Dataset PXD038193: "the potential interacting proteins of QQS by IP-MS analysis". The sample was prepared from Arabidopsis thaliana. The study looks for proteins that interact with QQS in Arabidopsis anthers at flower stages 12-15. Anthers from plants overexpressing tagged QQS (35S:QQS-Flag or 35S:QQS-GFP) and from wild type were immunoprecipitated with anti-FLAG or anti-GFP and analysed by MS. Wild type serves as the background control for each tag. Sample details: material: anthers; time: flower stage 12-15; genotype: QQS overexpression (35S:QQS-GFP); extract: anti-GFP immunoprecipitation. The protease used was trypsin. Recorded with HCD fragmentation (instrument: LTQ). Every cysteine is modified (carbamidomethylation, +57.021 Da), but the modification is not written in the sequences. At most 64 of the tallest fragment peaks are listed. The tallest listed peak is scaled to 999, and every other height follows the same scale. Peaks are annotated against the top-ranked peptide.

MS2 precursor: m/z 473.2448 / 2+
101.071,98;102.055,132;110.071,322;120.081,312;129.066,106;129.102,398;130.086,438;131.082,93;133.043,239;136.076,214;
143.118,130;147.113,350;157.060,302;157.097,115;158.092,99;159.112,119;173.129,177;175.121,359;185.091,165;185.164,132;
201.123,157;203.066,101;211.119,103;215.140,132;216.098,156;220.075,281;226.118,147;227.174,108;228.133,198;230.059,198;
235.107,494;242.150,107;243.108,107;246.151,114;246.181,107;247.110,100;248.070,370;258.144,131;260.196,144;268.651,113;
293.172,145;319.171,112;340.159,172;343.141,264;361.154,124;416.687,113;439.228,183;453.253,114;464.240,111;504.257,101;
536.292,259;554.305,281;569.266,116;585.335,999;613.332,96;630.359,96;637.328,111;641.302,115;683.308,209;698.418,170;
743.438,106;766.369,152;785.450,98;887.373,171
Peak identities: y1 +K = 147.113, y2 +V = 246.181, y5 +PQN = 585.335, y5(2+) = 293.172, y6 +L = 698.418, y7 +S = 785.450, b2 +CS = 248.070, b3 +L = 361.154, y1-18 = 129.102, y1-17 = 130.086, b2-18 = 230.059, b3-18 = 343.141, a1 = 133.043, a2 = 220.075, parent-18(2+) = 464.240, int PQN = 340.159, int PQNV = 439.228, imm(Q) = 101.071
ID: CSLPQNVK
Confidence: 99%
PTMs: only the fixed ones | Molecular formula: C39H68N12O13S | Calculated mass: 944.4750 Da | Mass error: +0.1 ppm | Bond coverage: 5 of 7 | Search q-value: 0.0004 | Measured neutral mass: 944.475 Da